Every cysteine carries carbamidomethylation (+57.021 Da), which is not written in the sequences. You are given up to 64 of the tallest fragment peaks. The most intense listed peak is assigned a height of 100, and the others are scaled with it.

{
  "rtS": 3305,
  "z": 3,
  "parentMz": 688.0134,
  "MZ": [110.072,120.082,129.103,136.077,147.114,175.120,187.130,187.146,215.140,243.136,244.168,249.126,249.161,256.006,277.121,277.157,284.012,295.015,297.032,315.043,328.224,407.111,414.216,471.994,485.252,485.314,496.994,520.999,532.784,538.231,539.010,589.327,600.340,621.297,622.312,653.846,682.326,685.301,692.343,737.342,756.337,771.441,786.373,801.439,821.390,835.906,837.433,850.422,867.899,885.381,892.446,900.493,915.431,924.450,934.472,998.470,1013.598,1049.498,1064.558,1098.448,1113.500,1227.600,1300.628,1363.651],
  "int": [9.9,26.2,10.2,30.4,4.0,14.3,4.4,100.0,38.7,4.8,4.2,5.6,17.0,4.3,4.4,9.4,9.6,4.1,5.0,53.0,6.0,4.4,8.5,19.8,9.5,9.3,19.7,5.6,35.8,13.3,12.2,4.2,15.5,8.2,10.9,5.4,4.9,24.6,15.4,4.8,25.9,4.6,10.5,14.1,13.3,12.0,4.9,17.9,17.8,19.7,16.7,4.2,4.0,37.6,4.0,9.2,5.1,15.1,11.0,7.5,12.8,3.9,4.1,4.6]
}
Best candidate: TILYHAHLDIEAFTM(ox)DR [99%]
Theoretical neutral mass: 2060.9990 Da; Precursor error: +9.4 ppm; Organism: Homo sapiens; Measured neutral mass: 2061.018 Da; Order not shown by the fragments: T1-I2, H5-A6, H7-L8, T14-D16
Peak annotations:
110.072,immonium H
120.082,immonium F
136.077,immonium Y
175.120,y1+
187.146,a2+
215.140,b2+
243.136,internal IE
249.126,internal FT
249.161,internal LY-CO
277.157,internal LY
328.224,b3+
414.216,internal LYH
485.252,internal LYHA
532.784,b9++
538.231,y4+
589.327,b10++
653.846,b11++
682.326,y11++
685.301,y5+
692.343,y6-CH4SO+
756.337,y6+
786.373,y13++
821.390,y7-CH4SO+
835.906,y14-CH4SO++
867.899,y14++
885.381,y7+
892.446,y15-CH4SO++
915.431,y15-H2O++
924.450,y15++
934.472,y8-CH4SO+
998.470,y8+
1049.498,y9-CH4SO+
1064.558,b9+
1113.500,y9+
1363.651,y11+

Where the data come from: Origin (species): Homo sapiens. Fragmentation was done with HCD.